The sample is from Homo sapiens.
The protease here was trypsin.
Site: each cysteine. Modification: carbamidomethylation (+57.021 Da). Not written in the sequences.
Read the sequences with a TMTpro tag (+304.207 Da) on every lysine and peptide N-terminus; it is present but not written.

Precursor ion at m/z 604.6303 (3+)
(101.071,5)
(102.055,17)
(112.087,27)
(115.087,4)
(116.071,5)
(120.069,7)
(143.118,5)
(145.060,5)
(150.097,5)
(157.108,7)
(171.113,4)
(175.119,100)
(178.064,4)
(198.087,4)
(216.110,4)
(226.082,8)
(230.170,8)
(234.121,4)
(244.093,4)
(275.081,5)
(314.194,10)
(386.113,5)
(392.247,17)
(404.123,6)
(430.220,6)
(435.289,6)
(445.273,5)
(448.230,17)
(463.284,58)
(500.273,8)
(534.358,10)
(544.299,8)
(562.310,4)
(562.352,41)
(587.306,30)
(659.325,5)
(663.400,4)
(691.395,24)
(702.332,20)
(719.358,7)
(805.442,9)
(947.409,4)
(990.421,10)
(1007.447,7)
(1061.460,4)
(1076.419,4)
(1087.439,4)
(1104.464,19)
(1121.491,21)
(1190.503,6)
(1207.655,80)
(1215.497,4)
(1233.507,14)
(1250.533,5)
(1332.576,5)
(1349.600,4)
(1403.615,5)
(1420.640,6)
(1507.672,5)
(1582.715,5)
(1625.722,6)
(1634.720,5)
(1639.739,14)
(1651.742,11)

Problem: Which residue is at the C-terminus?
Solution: Arginine, i.e. R.

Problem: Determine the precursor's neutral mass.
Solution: 1810.869 Da, where the mass equals 3 times (m/z − 1.00728).

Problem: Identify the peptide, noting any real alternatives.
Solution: SAVENCQDSWRR, probability 99%

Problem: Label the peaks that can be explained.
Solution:
- y1, 175.119
- y5, 719.358
- y7, 1007.447
- y8, 1121.491
- y9, 1250.533
- y10, 1349.600
- y11, 1420.640
- b1, 392.247
- b2, 463.284
- b3, 562.352
- b4, 691.395
- b5, 805.442
- y1-H2O, 157.108
- y2-NH3, 314.194
- y3-NH3, 500.273
- y4-NH3, 587.306
- y5-NH3, 702.332
- y7-NH3, 990.421
- y8-NH3, 1104.464
- y9-NH3, 1233.507
- y10-NH3, 1332.576
- y11-NH3, 1403.615
- b2-H2O, 445.273
- a2, 435.289
- a3, 534.358
- a4, 663.400
- internal-AV-CO, 143.118
- internal-AV, 171.113
- internal-EN-H2O, 226.082
- internal-EN, 244.093
- internal-NC, 275.081
- internal-ENC-H2O, 386.113
- internal-ENC, 404.123
- internal-SWR, 430.220
- Imm-Q, 101.071
- Imm-E, 102.055
- Imm-R-NH3, 112.087

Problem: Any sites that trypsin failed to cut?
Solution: Total missed: 1 (after R11).

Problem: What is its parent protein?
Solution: 6-phosphogluconate dehydrogenase, decarboxylating (PGD, P52209), residues 397 to 408.

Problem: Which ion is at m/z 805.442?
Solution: m/z 805.442 represents b5, namely the first 5 residues (SAVEN), charge 1+.

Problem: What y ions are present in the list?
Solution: y1, y5, y7, y8, y9, y10 and y11.